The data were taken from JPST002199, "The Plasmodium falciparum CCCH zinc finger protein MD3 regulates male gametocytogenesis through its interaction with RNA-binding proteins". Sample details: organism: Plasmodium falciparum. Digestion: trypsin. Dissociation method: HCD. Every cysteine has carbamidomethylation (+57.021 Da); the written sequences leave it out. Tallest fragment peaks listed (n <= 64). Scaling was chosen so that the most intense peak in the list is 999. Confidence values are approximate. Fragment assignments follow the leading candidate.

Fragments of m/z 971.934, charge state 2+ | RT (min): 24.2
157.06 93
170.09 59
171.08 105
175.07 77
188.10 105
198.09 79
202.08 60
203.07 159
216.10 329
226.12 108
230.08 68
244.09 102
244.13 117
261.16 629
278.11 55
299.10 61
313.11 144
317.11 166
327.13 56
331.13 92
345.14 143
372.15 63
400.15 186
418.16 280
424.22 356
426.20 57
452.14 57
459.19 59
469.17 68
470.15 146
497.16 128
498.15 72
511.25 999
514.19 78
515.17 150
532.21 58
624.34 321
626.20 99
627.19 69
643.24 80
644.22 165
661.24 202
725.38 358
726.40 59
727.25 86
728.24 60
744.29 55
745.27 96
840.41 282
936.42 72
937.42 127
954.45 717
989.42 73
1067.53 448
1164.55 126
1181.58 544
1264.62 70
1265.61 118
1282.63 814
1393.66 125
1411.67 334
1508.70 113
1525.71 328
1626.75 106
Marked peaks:
y2: 261.16
y3: 424.22
y4: 511.25
y5: 624.34
y6: 725.38
y7: 840.41
y8: 954.45
y9: 1067.53
y10: 1181.58
y11: 1282.63
y12: 1411.67
y13: 1525.71
y14: 1626.75
b2: 203.07
b3: 317.11
b4: 418.16
b6: 661.24
b9: 989.42
y2-NH3: 244.13
y8-NH3: 937.42
y10-NH3: 1164.55
y11-H2O: 1264.62
y11-NH3: 1265.61
y12-H2O: 1393.66
b3-H2O: 299.10
b4-H2O: 400.15
b5-H2O: 514.19
b5-NH3: 515.17
b6-H2O: 643.24
b6-NH3: 644.22
b7-H2O: 744.29
a2: 175.07
int NT-CO: 188.10
int NT-H2O: 198.09
int DN-CO: 202.08
int NT: 216.10
int DN: 230.08
int NE: 244.09
int YN: 278.11
int DNT-H2O: 313.11
int TNE-H2O: 327.13
int DNT: 331.13
int TNE: 345.14
Best candidate: SDNTNETNLNDTLSYNK
Confidence: 0.99
Molecular formula: C78H123N23O35
Monoisotopic mass: 1941.8552 Da
Intensity explained: 85%
Residues the ladder does not order: S1-D2, N16-K17